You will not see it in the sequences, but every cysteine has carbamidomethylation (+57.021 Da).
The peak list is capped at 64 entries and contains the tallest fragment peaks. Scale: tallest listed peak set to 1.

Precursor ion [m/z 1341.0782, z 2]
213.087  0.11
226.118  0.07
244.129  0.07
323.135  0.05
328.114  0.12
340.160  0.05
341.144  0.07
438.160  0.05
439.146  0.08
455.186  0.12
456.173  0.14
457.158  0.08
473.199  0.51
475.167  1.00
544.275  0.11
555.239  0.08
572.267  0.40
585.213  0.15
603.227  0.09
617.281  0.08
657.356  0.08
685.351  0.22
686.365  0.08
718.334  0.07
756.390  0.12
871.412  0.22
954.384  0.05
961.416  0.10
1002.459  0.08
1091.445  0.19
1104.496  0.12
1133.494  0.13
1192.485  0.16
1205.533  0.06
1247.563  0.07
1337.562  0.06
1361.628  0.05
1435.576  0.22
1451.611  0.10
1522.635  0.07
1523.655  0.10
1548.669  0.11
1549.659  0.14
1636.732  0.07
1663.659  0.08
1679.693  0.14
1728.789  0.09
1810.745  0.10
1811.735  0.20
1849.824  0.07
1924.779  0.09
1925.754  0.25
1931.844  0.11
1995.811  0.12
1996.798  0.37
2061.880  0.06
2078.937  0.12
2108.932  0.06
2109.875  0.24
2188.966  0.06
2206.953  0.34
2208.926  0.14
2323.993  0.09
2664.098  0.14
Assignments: {"PD internal": 213.087, "QP internal": 226.118, "DK internal": 244.129, "PDD internal": 328.114, "b3-H2O": 340.160, "b3-NH3": 341.144, "b4-H2O": 455.186, "b4-NH3": 456.173, "y4-H2O": 457.158, "b4": 473.199, "y4": 475.167, "a5": 544.275, "b5-NH3": 555.239, "b5": 572.267, "y5-H2O": 585.213, "y5": 603.227, "a6": 657.356, "b6": 685.351, "b7": 756.390, "b8": 871.412, "y8": 954.384, "b9": 1002.459, "y9": 1091.445, "b10": 1133.494, "y10": 1192.485, "y12": 1435.576, "y13": 1548.669, "y14": 1679.693, "y15": 1810.745, "y15 M+1": 1811.735, "y16": 1925.754, "b17": 1931.844, "y17": 1996.798, "b18-NH3": 2061.880, "b18": 2078.937, "y18": 2109.875, "b19-H2O": 2188.966, "b19": 2206.953, "y19": 2208.926, "y20": 2323.993}
Match: NDKDVLADMMLNETHGFFQPDDE [high, 99%]
Modified residues: none
Molecular formula: C114H169N29O42S2
Mass error: -0.1 ppm
Matched intensity: 78%
Backbone bonds with an ion: 15 of 22
Species: Sordaria macrospora
Measured neutral mass: 2680.142 Da
Stretches of unproven order: N1-K3, N12-E13, G16-F17, P20-E23

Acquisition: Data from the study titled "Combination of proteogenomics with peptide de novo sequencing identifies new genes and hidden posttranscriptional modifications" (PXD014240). Sample organism: Sordaria macrospora. Experimental condition: strain: R19027 (wild type); genotype: wild type; genome: PRJNA391581; material: mycelium; time: 7 days; medium: BMM liquid medium; method: trypsin digestion, pH 8. Protease used: trypsin.